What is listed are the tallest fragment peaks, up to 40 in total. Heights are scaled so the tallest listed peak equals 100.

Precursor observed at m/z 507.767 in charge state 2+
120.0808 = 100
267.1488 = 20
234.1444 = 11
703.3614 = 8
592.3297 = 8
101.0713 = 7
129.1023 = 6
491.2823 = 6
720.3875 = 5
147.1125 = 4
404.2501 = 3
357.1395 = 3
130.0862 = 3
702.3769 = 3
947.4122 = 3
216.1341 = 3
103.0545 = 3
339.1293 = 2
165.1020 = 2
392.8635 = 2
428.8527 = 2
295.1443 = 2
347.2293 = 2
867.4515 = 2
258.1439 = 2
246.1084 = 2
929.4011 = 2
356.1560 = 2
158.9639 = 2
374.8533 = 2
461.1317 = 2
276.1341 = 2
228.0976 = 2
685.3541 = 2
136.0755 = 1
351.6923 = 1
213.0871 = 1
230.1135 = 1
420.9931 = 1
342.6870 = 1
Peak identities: 147.1125 (y1+); 234.1444 (y2+); 347.2293 (y3+); 404.2501 (y4+); 491.2823 (y5+); 592.3297 (y6+); 720.3875 (y7+); 867.4515 (y8+); 295.1443 (b2+); 129.1023 (y1-H2O+); 130.0862 (y1-NH3+); 216.1341 (y2-H2O+); 702.3769 (y7-H2O+); 703.3614 (y7-NH3+); 351.6923 (y7-H2O++); 267.1488 (a2+); 228.0976 (internal-TSG-H2O); 230.1135 (internal-QT); 246.1084 (internal-TSG); 258.1439 (internal-SGL); 276.1341 (internal-FQ); 101.0713 (imm. Q); 120.0808 (imm. F)
Plausible peptides:
1. FFQTSGLSK (99%)
Monoisotopic mass: 1013.5182 Da; Matched intensity: 86%; Bonds covered: 8 of 8; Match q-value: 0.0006; From protein: Oncomodulin (Ocm, P02631); Residues: 30-38; Taxon: Rattus norvegicus; Observed mass: 1013.519 Da; Order taken from the database: none

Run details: The material is from Rattus norvegicus. Recorded for this sample: method: nanoLC-MS/MS, data-dependent acquisition, label-free. The proteins had been digested by trypsin.